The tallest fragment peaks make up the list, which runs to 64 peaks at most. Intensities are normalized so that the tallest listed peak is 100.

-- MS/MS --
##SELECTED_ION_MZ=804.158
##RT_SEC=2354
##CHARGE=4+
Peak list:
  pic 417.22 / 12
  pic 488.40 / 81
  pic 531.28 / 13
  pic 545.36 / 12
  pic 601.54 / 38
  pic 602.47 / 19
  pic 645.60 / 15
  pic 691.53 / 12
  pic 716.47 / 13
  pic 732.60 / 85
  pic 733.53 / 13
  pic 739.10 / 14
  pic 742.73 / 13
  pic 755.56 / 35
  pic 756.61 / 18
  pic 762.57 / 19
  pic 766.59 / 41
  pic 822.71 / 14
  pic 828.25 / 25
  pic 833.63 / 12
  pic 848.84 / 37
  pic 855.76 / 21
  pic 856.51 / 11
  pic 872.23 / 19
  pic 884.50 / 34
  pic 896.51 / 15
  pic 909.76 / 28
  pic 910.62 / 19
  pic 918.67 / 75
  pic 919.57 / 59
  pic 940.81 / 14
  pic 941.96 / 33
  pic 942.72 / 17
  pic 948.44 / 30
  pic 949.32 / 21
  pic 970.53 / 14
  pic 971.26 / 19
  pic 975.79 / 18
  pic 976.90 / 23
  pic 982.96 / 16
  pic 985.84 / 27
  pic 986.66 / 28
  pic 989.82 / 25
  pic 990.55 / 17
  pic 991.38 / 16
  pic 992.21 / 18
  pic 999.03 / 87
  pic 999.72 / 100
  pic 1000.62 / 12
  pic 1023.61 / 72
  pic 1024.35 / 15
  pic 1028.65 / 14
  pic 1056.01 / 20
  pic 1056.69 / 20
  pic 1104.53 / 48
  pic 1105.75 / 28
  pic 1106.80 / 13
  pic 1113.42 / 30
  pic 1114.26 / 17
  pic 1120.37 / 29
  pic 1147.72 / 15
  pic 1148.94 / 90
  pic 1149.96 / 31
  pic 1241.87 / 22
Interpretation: (cam)-RLEEASLLHQFQADADDIDAWMLDILK
Match confidence: 0.20
Other candidates: RLEE(cam)ASLLHQFQADADDIDAWMLDILK (0.20); RLE(cam)EASLLHQFQADADDIDAWMLDILK (0.20); RLEEASLLH(cam)QFQADADDIDAWMLDILK (0.10); other (0.30)
These differ only in where the modification sits.
Neutral mass: 3212.603 Da
Peak identities for the leading candidate: {"b(20) 2+": 1148.94, "b(17) 2+": 999.03, "y(6)": 732.60, "y(4)": 488.40, "y(7)": 918.67, "b(26) 3+": 1023.61, "y(5)": 601.54, "b(14) 2+": 848.84, "b(12) 2+": 755.56, "b(19) 2+": 1113.42, "y(8)": 989.82, "b(21) 2+": 1241.87, "y(5) iso1": 602.47, "y(6) iso1": 733.53, "b(11) 2+": 691.53, "b(7)": 856.51}

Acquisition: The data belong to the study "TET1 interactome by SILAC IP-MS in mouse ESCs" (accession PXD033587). Source organism: Mus musculus. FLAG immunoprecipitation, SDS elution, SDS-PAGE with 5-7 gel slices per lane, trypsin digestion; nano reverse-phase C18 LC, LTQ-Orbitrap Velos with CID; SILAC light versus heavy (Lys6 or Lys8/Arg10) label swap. Sample details: material: embryonic stem cells; silac mix: empty vector IP (light) vs Tet1 FLAG IP (heavy). Cleavage enzyme: trypsin. MS2 spectra: CID, acquired on LTQ Orbitrap Velos. Fragment m/z values are accurate only to about 0.5.